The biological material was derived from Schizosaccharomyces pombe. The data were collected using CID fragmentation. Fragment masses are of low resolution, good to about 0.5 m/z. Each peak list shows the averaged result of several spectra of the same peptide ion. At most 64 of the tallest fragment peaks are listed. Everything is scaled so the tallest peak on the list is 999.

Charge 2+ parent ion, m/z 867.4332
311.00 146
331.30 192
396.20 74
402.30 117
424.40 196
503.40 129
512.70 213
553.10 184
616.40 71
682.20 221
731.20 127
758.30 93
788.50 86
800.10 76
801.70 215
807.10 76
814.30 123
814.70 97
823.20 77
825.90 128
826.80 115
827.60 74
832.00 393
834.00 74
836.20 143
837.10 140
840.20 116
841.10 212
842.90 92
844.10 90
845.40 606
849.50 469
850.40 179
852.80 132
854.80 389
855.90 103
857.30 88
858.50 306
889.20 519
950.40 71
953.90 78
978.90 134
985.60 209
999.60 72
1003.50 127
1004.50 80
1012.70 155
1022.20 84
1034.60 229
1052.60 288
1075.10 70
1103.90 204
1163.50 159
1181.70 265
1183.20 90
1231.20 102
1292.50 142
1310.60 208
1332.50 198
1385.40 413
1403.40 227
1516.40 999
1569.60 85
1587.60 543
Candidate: Q(pyro)GAALEEYGTDLTALAK
P(correct): 0.99
Molecular formula: C76H120N18O28
Matched intensity: 57%
Cleavages seen: 13 of 16
Assigned peaks: 311.00 is b4, 331.30 is y3, 396.20 is a5, 402.30 is y4, 503.40 is y5, 553.10 is b6, 616.40 is y6, 682.20 is b7, 731.20 is y7, 814.30 is y8-H2O, 832.00 is y8, 845.40 is b8, 858.50 is precursor-H2O²⁺, 889.20 is y9, 1003.50 is b10, 1004.50 is b10 iso1, 1052.60 is y10, 1163.50 is y11-H2O, 1181.70 is y11, 1292.50 is y12-H2O, 1310.60 is y12, 1332.50 is b13, 1385.40 is b14-H2O, 1403.40 is b14, 1516.40 is b15, 1569.60 is b16-H2O, 1587.60 is b16